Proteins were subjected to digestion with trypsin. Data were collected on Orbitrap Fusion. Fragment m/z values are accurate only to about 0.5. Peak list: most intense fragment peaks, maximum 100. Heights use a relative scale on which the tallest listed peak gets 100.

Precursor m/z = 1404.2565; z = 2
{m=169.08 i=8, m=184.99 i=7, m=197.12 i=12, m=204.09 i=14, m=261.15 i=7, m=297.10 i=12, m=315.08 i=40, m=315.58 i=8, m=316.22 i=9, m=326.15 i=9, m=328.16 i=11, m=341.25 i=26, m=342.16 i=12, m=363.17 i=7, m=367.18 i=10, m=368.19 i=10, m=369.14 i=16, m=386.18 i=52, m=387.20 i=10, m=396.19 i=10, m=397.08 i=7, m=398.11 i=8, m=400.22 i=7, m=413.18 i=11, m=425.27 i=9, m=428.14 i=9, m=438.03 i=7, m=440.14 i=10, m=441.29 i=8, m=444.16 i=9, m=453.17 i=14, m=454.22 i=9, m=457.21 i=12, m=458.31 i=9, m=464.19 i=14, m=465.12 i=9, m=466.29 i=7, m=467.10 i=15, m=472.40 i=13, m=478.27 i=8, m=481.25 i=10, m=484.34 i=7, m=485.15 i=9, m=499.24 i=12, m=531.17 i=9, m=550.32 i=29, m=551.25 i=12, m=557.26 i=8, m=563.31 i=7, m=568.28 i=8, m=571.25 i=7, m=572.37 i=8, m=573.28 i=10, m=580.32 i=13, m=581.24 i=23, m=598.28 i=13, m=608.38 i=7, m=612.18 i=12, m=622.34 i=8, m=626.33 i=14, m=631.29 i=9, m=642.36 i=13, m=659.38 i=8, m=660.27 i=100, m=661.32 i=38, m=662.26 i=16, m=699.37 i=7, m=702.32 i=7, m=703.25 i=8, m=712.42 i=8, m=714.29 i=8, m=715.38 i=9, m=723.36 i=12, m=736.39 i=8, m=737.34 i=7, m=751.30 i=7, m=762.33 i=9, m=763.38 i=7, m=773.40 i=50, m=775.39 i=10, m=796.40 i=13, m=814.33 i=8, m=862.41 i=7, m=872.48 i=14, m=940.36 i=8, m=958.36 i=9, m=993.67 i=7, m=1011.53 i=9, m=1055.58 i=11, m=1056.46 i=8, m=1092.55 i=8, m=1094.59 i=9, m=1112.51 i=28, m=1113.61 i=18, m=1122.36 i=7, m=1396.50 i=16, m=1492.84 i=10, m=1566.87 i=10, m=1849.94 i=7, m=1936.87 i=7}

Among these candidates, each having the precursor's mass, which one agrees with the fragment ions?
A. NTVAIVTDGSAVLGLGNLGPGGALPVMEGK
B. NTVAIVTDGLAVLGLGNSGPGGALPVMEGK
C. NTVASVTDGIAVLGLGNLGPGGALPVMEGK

NTVAIVTDGSAVLGLGNLGPGGALPVMEGK, labeled A.

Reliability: 99%
Labelled peaks: 204.09 y2; 297.10 b3-H2O; 315.08 b3; 368.19 b4-H2O; 369.14 b4-NH3; 386.18 b4; 387.20 b4 iso1; 464.19 y4; 481.25 b5-H2O; 499.24 b5; 563.31 y5; 580.32 b6-H2O; 581.24 b6-NH3; 598.28 b6; 642.36 y6-H2O; 660.27 y6; 661.32 y6 iso1; 699.37 b7; 773.40 y7; 796.40 b8-H2O; 814.33 b8; 958.36 y10 or b10; 1011.53 b11-H2O; 1055.58 y11; 1056.46 y11 iso1; 1094.59 y12-H2O; 1112.51 y12; 1113.61 y12 iso1; 1566.87 y17; 1936.87 y21